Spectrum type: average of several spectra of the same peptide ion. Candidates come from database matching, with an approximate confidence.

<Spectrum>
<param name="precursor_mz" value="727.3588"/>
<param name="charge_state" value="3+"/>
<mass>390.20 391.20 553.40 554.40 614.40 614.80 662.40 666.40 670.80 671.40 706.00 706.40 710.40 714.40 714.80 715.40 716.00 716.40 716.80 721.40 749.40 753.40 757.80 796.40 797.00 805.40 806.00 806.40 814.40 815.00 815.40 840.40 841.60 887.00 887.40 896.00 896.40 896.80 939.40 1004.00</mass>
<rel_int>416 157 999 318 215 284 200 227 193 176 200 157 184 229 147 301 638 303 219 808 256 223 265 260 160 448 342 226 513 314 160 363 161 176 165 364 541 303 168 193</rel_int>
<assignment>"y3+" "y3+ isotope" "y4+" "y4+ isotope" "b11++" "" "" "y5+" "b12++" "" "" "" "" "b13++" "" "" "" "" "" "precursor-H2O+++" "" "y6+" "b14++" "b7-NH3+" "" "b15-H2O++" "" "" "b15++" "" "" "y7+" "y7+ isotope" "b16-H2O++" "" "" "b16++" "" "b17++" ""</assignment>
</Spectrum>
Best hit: QFGEHITEADVISSLYSQR, probability 0.90
Molecular formula: C95H146N26O33
Theoretical neutral mass: 2179.0546 Da
Intensity explained: 56%
Cleavages seen: 7 of 18

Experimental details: Source species: Danio rerio. Fragmented using CID. The fragment scans are low resolution (about ±0.5 m/z).